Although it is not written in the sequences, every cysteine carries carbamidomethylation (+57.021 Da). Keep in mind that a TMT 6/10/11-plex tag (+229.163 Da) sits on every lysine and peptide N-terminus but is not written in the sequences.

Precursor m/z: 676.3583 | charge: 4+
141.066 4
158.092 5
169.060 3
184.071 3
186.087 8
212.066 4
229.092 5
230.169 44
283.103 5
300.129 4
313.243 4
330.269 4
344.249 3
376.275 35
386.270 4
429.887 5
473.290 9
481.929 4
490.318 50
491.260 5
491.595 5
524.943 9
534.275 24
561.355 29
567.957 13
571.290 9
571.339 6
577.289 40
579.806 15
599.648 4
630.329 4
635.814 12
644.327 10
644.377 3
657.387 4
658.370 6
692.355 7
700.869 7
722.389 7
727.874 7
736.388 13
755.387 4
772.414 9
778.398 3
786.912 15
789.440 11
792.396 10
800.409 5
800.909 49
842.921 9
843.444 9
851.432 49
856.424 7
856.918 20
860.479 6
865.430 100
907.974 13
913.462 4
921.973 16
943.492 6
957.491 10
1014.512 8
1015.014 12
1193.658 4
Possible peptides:
* RAAETERDELAEEIANNANK	0.99
Intensity explained: 77%
Backbone bonds with an ion: 14 of 19
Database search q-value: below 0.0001
Neutral mass: 2701.404 Da
Residues whose order the peaks leave open: A2-E4, T5-D8
Fragment annotation: b13++ (865.430), y2 (490.318), b12++ (800.909), cleaved tag (230.169), b13+++ (577.289), y1 (376.275), y3 (561.355), b12+++ (534.275), b13-NH3++ (856.918), b14++ (921.973), b8++ (579.806), b11++ (736.388), b16++ M+1 (1015.014), b9-NH3++ (635.814), y5 (789.440), b15++ (957.491), b12-NH3++ (792.396), b9++ (644.327), y5-NH3 (772.414), y2-NH3 (473.290), b8-NH3++ (571.290), y6-NH3 (843.444), b16++ (1014.512), AN internal (186.087), b10++ (700.869), b11-NH3++ (727.874), b10-NH3++ (692.355), b13-H2O++ (856.424), y4-NH3 (658.370), y6 (860.479), NN internal (229.092), b9+++ (429.887), AN-CO internal (158.092), b11+++ M+1 (491.595), b11+++ (491.260), b4 (657.387), ANN internal (300.129), b14-NH3++ (913.462), b1 (386.270)

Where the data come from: The sample comes from Drosophila melanogaster. The sample: material: embryos; time: 18-24 h after egg laying; extract: anti-HA immunoprecipitation; mixed conditions: BRWD3-HA IP and Oregon-R control IP, 3 replicates each. Peptides were produced with trypsin as the protease. The spectra come from Orbitrap Fusion, and fragmentation was by HCD.